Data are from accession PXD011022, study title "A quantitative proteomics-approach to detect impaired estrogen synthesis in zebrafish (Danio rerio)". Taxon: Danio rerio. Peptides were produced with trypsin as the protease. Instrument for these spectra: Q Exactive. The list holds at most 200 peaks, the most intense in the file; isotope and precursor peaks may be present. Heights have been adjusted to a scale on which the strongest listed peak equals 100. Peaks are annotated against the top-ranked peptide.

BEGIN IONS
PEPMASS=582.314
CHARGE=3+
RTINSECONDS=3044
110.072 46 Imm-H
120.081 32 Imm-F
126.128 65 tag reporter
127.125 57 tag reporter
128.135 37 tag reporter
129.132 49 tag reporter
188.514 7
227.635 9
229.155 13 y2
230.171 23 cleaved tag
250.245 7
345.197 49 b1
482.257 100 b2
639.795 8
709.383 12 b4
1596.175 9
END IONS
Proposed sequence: (+229.16)-DHINLPGFAGQHPL, probability 90%
Mods: a TMT 6/10/11-plex tag on the N-terminus; Formula: C77[13C]4H122N21[15N]O21; Monoisotopic mass: 1743.9259 Da; Explained intensity: 92%; Backbone bonds with an ion: 4 of 13; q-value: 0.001; Observed mass: 1743.920 Da; Peptide ends: one end was not made by the enzyme; Residues the ladder does not order: I3-N4, L5-H12, P13-L14